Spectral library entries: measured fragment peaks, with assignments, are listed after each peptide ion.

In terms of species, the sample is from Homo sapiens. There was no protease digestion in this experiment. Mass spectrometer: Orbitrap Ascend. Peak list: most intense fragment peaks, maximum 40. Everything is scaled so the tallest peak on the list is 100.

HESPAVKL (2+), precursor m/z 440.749
(110.071,18) imm H
(129.102,85)
(132.102,3) y1+
(133.086,6)
(159.029,4)
(228.171,6)
(243.171,4) y2-NH3+
(249.099,8) b2-H2O+
(256.129,5) internal SPA
(260.197,27) y2+
(267.109,31) b2+
(297.608,4)
(306.120,6)
(322.249,6)
(327.202,10)
(336.130,5) b3-H2O+
(340.115,4)
(340.260,28)
(341.263,74)
(359.267,3) y3+
(380.153,4)
(394.179,30)
(396.658,7)
(431.745,4) precursor-H2O++
(432.237,4) precursor-NH3++
(477.220,7)
(494.233,3) a5+
(522.231,36) b5+
(527.357,4) y5+
(593.304,22) a6+
(603.292,15) b6-H2O+
(614.388,7) y6+
(621.299,70) b6+
(645.498,27)
(707.271,29)
(743.428,6) y7+
(767.405,38)
(844.469,8)
(879.437,13)
(880.489,100) precursor+
Chance of being right: 99%

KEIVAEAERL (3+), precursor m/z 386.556
(129.102,34)
(132.102,18) y1+
(136.076,33)
(149.045,18)
(155.082,18)
(173.093,14)
(183.150,12)
(213.043,32)
(215.176,23)
(229.016,33)
(231.055,16)
(240.134,13) b2-H2O+
(245.139,16)
(246.142,100)
(247.026,15)
(258.146,20) b2+
(271.177,14) y2-NH3+
(288.204,23) y2+
(297.040,13)
(298.096,20)
(299.058,16)
(307.094,12)
(323.057,14)
(325.106,19)
(369.136,25)
(369.204,17)
(369.240,18)
(371.230,28) b3+
(375.200,21)
(417.246,29) y3+
(455.255,28)
(470.297,39) b4+
(488.284,97) y4+
(500.279,13)
(541.335,36) b5+
(599.316,45) y5-H2O+
(615.189,43)
(617.326,53) y5+
(688.364,13) y6+
(845.472,22)
Chance of being right: 99%

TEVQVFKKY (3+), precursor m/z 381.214
(129.102,85)
(140.071,25)
(165.055,19)
(181.086,12)
(183.113,48)
(185.093,13)
(201.124,81)
(203.103,82) a2+
(211.108,31)
(228.135,24)
(231.098,24) b2+
(239.154,48)
(240.132,18)
(257.198,12)
(271.144,68)
(276.171,41)
(307.195,15)
(310.176,46) y2+
(317.139,21)
(327.123,16)
(327.158,16)
(335.111,20)
(335.148,11)
(339.166,33)
(345.134,27)
(345.170,30)
(363.142,100)
(363.181,17)
(397.732,28)
(400.733,17)
(404.266,16) internal FKK
(438.272,24) y3+
(456.773,12)
(511.789,40) y8-H2O++
(585.341,33) y4+
(631.387,13)
(684.409,40) y5+
(795.446,96) y6-NH3+
(812.465,24) y6+
(911.536,37) y7+
Chance of being right: 99%

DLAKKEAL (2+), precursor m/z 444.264
(118.086,1)
(129.102,10)
(132.102,4) y1+
(157.134,2)
(173.092,1)
(183.113,3)
(184.097,2)
(200.140,4) internal AK
(201.123,64) a2+
(202.107,1)
(203.139,3) y2+
(229.118,7) b2+
(240.134,1)
(257.197,1) internal KK
(300.156,1) b3+
(307.205,1)
(328.235,1) internal AKK
(391.742,1)
(435.258,3) precursor-H2O++
(439.266,2)
(457.277,8) internal AKKE
(460.276,9) y4+
(528.314,13)
(538.334,1) b5-H2O+
(546.324,1)
(570.363,2) y5-H2O+
(588.371,14) y5+
(641.398,7) y6-H2O+
(659.409,48) y6+
(667.376,2) b6-H2O+
(685.389,5) b6+
(728.429,4) a7+
(756.427,9) b7+
(772.492,18) y7+
(774.435,12)
(841.514,7)
(870.493,11)
(887.519,100) precursor+
(1016.550,3)
(1129.633,4)
Chance of being right: 99%

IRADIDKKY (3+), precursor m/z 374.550
(129.102,48)
(135.034,4)
(136.076,41) imm Y
(147.113,5)
(165.055,7)
(182.081,5) y1+
(193.139,40)
(202.108,5)
(212.165,20)
(219.640,5) y3++
(226.119,14)
(244.129,6) internal DK
(253.166,10) b2-NH3+
(253.191,39)
(257.198,5) internal KK
(270.193,6) b2+
(275.208,5)
(287.007,15)
(289.004,8)
(293.150,4) y2-NH3+
(310.177,15) y2+
(315.228,4)
(343.174,10) internal RAD
(356.255,4)
(357.068,48)
(358.256,5)
(359.066,21)
(384.273,11)
(421.245,12) y3-NH3+
(438.271,9) y3+
(456.257,100) b4+
(470.783,5) b8++
(553.299,15) y4+
(571.286,4)
(666.382,14) y5+
(684.369,34) b6+
(715.425,6)
(812.468,8) b7+
(958.570,22)
(1121.637,28) precursor+
Chance of being right: 99%